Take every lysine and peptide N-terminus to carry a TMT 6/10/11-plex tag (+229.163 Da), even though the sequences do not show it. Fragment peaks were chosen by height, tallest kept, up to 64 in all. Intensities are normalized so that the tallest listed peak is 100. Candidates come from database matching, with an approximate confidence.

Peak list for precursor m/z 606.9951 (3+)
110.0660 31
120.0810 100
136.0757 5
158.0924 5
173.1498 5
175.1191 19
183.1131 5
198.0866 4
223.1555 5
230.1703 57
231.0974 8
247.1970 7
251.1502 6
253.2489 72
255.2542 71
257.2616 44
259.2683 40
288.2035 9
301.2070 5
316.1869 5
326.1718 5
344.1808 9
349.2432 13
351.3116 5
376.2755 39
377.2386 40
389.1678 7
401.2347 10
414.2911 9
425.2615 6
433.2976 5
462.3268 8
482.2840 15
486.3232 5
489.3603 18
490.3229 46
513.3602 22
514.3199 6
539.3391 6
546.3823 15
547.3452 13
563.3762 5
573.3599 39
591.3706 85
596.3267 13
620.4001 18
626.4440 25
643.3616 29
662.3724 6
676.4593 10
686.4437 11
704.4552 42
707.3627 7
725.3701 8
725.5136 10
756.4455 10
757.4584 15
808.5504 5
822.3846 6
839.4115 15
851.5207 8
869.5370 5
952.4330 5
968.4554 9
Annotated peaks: y1 +R at 175.1191, y2 +I at 288.2035, y3 +H at 425.2615, y4 +G at 482.2840, y5 +N at 596.3267, y6 +E at 725.3701, y7 +N at 839.4115, y8 +E at 968.4554, b1 +F at 377.2386, b2 +L at 490.3229, b3 +T at 591.3706, b4 +L at 704.4552, b5 +F at 851.5207, y1-17 at 158.0924, y6-18 at 707.3627, y7-17 at 822.3846, b3-18 at 573.3599, b4-18 at 686.4437, a1 at 349.2432, a2 at 462.3268, a3 at 563.3762, a4 at 676.4593, internal-HI-28 at 223.1555, internal-HI at 251.1502, Imm-F at 120.0810, cleaved tag at 230.1703
Top hit: FLTLFENENGHIR
ID confidence: very high, 99%
Cleavages seen: 12 of 12 | Neutral mass: 1817.963 Da

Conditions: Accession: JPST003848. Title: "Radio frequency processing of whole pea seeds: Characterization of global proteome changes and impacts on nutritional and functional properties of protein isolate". The biological material was derived from Lathyrus oleraceus subsp. oleraceus. The sample was digested using trypsin. Measured on Q Exactive.